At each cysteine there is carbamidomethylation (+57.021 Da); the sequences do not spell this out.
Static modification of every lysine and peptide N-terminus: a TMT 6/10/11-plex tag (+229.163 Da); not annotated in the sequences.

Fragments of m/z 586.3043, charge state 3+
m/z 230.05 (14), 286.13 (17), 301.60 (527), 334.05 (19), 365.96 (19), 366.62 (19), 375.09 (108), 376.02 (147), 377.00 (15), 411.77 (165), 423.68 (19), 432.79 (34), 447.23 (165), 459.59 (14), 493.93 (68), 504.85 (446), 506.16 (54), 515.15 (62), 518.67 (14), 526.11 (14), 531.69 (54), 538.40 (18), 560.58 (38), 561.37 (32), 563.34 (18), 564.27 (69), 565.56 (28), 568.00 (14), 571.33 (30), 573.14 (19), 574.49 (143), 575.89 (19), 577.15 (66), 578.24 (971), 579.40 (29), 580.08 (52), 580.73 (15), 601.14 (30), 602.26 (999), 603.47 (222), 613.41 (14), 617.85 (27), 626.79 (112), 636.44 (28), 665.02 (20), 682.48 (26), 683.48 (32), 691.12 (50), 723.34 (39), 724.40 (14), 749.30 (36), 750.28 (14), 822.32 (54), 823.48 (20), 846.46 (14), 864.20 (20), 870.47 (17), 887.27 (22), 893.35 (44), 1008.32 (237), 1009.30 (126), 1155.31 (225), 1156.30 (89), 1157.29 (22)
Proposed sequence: FDACVADFPEK
Reliability: 99%
Alternative assignments: n/a
Modified residues: only the fixed ones
Molecular formula: C74[13C]8H123N15[15N]2O23S
Matched intensity: 76%
Bonds covered: 7 of 10
Observed mass: 1755.891 Da
Order taken from the database: F1-C4
Fragment assignments:
m/z 230.05 (14) = n/a, 286.13 (17) = n/a, 301.60 (527) = y3++, 334.05 (19) = n/a, 365.96 (19) = n/a, 366.62 (19) = n/a, 375.09 (108) = y4++, 376.02 (147) = y1, 377.00 (15) = n/a, 411.77 (165) = b5++, 423.68 (19) = n/a, 432.79 (34) = y5++, 447.23 (165) = b6++, 459.59 (14) = n/a, 493.93 (68) = n/a, 504.85 (446) = b7++, 506.16 (54) = n/a, 515.15 (62) = n/a, 518.67 (14) = n/a, 526.11 (14) = n/a, 531.69 (54) = n/a, 538.40 (18) = n/a, 560.58 (38) = n/a, 561.37 (32) = n/a, 563.34 (18) = n/a, 564.27 (69) = n/a, 565.56 (28) = n/a, 568.00 (14) = n/a, 571.33 (30) = n/a, 573.14 (19) = n/a, 574.49 (143) = n/a, 575.89 (19) = n/a, 577.15 (66) = n/a, 578.24 (971) = b8++, 579.40 (29) = n/a, 580.08 (52) = n/a, 580.73 (15) = n/a, 601.14 (30) = n/a, 602.26 (999) = y3, 603.47 (222) = n/a, 613.41 (14) = n/a, 617.85 (27) = b9-H2O++, 626.79 (112) = b9++, 636.44 (28) = n/a, 665.02 (20) = n/a, 682.48 (26) = n/a, 683.48 (32) = n/a, 691.12 (50) = n/a, 723.34 (39) = b4, 724.40 (14) = b4 isotope, 749.30 (36) = y4, 750.28 (14) = y4 isotope, 822.32 (54) = b5, 823.48 (20) = b5 isotope, 846.46 (14) = n/a, 864.20 (20) = y5, 870.47 (17) = n/a, 887.27 (22) = n/a, 893.35 (44) = b6, 1008.32 (237) = b7, 1009.30 (126) = b7 isotope, 1155.31 (225) = b8, 1156.30 (89) = b8 isotope, 1157.29 (22) = n/a

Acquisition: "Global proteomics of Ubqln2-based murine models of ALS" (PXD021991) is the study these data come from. Organisms in this study: Homo sapiens and Mus musculus. Sample details: material: hippocampus; tmt channels: Ubqln2 knockout and wild type littermates mixed; method: TMT10-plex SPS-MS3, Orbitrap Fusion; fraction: 5. The protease here was trypsin. Note that fragmentation was by CID. Fragment m/z values are accurate only to about 0.5.